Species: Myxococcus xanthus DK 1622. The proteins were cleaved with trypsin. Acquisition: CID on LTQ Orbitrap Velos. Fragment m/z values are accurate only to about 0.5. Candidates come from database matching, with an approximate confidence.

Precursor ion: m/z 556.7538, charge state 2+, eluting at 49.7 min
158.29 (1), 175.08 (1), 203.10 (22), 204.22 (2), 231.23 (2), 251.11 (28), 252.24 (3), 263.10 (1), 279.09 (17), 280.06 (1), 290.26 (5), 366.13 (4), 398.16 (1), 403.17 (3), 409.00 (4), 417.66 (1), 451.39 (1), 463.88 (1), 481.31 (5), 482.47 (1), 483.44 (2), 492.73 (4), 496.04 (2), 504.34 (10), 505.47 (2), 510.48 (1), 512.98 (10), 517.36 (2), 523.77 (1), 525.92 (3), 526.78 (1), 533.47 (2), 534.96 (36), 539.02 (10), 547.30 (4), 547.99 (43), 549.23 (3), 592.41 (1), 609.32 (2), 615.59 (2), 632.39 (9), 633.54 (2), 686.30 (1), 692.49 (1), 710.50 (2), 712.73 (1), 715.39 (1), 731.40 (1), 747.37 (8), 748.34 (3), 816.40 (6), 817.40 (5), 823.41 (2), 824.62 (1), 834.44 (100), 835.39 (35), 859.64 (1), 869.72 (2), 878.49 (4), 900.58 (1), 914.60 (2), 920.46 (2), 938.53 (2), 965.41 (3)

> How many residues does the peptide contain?
It has 9 residues.

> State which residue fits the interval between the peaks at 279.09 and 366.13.
Taking the difference yields 87.04, in agreement with serine (S), residue mass 87.03.

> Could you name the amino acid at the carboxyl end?
Residue: arginine (R).

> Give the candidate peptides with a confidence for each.
FMSDQTLDR
ID confidence: confident, 99%

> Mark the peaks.
251.11 = a2, 279.09 = b2, 290.26 = y2, 366.13 = b3, 403.17 = y3, 481.31 = b4, 482.47 = b4 iso1, 483.44 = y8++, 504.34 = y4, 505.47 = y4 iso1, 547.99 = prec-H2O++, 609.32 = b5, 632.39 = y5, 633.54 = y5 iso1, 747.37 = y6, 748.34 = y6 iso1, 816.40 = y7-H2O, 834.44 = y7, 835.39 = y7 iso1, 965.41 = y8